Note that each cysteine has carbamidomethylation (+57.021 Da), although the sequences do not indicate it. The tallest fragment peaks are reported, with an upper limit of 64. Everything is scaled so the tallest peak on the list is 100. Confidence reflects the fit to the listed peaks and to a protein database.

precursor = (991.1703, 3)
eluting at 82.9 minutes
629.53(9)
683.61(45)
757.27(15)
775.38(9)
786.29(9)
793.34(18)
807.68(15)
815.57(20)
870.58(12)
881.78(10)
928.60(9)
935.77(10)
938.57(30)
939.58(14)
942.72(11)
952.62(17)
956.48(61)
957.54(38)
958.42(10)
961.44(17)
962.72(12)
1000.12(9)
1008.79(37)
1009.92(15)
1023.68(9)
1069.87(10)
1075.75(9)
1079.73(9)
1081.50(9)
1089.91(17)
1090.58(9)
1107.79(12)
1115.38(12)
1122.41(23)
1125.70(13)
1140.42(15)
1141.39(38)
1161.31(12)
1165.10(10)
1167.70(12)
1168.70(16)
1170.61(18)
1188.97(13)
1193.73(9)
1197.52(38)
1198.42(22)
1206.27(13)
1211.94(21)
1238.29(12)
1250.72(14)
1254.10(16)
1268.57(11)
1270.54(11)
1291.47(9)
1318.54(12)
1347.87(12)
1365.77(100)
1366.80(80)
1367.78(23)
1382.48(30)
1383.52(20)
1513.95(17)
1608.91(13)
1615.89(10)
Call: HAGAEILTYPSAFTFPTGSAHWEVLLR
Reliability: 99%
Mods: none
Monoisotopic mass: 2970.5028 Da
Precursor mass error: -4.6 ppm
Bond coverage: 15 of 26
Taxon: Gallus gallus
Peak annotations: y5 at 629.53, y12^2+ at 683.61, y13^2+ at 757.27, b8-H2O at 775.38, b8 at 793.34, y14^2+ at 807.68, y6 at 815.57, b9-H2O at 938.57, b9-H2O 13C at 939.58, y7 at 952.62, b9 at 956.48, b9 13C at 957.54, y18^2+ at 1008.79, y8 at 1023.68, b11 or y20^2+ at 1140.42, y10 at 1167.70, b12-H2O at 1193.73, y21^2+ at 1197.52, y11-H2O at 1250.72, y22^2+ at 1254.10, y11 at 1268.57, y23^2+ at 1318.54, y12 at 1365.77, y12 13C at 1366.80, y25^2+ at 1382.48

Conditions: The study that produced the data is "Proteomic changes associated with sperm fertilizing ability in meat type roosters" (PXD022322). Origin (species): Gallus gallus. Sample conditions: material: spermatozoa. The proteins were cleaved with trypsin. Mass spectrometer: LTQ Orbitrap Velos. Low-resolution MS/MS; allow 0.5 m/z on fragment masses.